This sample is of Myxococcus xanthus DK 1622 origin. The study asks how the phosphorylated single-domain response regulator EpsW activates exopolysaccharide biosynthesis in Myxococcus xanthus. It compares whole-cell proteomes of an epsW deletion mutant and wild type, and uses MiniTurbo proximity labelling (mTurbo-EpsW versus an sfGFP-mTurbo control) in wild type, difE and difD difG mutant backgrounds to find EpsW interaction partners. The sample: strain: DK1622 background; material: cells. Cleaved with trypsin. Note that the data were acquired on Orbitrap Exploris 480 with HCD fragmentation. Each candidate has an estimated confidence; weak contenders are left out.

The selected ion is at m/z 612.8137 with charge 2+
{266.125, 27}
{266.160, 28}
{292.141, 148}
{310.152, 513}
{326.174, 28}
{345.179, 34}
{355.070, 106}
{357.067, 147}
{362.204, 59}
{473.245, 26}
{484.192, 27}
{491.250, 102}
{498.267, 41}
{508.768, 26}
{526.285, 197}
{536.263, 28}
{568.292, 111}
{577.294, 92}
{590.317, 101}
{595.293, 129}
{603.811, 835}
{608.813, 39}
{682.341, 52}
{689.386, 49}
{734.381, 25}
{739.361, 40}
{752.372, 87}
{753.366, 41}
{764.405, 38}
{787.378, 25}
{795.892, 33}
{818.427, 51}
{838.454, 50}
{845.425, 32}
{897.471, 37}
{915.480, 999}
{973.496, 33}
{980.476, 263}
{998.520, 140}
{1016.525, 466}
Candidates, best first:
1) AHTPEVVEQSK (very strong, 99%)
Share of listed intensity explained: 73% | Protein's organism: Myxococcus xanthus | Neutral mass: 1223.613 Da | Residues whose order the peaks leave open: Q9-K11
Explained peaks:
292.141,b3-H2O
310.152,b3
326.174,internal PEV
345.179,y3-NH3
362.204,y3
491.250,y4
508.768,y9^2
568.292,y10-H2O^2
577.294,y10^2
590.317,y5
603.811,precursor-H2O^2
682.341,internal PEVVEQ
689.386,y6
734.381,b7
818.427,y7
845.425,b8-H2O
897.471,y8-H2O
915.480,y8
998.520,y9-H2O
1016.525,y9